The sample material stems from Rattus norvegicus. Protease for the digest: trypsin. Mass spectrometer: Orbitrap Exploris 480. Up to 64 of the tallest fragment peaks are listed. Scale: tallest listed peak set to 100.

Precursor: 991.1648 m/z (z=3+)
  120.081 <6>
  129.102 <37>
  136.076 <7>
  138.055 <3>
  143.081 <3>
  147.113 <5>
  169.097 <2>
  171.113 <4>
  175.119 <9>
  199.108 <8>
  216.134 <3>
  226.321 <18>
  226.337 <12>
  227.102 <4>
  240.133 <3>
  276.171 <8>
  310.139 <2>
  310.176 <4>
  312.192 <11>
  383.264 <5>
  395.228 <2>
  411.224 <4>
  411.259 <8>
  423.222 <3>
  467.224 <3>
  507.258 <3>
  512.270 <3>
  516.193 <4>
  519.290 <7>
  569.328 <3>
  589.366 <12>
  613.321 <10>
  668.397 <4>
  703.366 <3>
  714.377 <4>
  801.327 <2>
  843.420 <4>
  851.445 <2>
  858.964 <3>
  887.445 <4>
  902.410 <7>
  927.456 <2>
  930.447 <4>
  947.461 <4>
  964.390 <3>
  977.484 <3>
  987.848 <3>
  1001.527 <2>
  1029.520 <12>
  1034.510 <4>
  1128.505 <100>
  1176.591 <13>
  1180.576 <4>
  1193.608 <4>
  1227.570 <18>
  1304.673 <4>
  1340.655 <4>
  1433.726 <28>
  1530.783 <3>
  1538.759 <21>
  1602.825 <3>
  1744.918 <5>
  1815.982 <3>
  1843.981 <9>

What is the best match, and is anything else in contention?
AAGPTSKTESVFKEPTLVPESSDTTTYK
Probability correct: 99%
Next best: none found

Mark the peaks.
- 1128.505: y10
- 129.102: y1-H2O
- 1433.726: b14
- 1538.759: y14
- 1227.570: y11
- 1176.591: b12
- 1029.520: b11
- 312.192: int. PTL
- 1843.981: b18
- 276.171: int. FK
- 411.259: int. PTLV
- 199.108: int. PT
- 902.410: y8
- 136.076: Y immonium
- 120.081: F immonium
- 1744.918: b17
- 147.113: y1
- 516.193: int. PESSD
- 310.176: y2
- 843.420: b9
- 930.447: b10
- 1304.673: b13
- 227.102: int. EP
- 411.224: y3
- 714.377: b8
- 1340.655: y12
- 171.113: int. PT-CO
- 1530.783: b15
- 1815.982: a18
- 512.270: y4
- 143.081: b2
- 467.224: b6-H2O
- 216.134: int. SK
- 1001.527: a11

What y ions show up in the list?
y1, y2, y3, y4, y8, y10, y11, y12 and y14.

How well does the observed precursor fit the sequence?
Error in ppm: +0.5 (calculated m/z 991.1643).

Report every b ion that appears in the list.
b2, b8, b9, b10, b11, b12, b13, b14, b15, b17 and b18.

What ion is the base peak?
That peak, m/z 1128.505, is y10: the last 10 residues (PESSDTTTYK), charge 1+.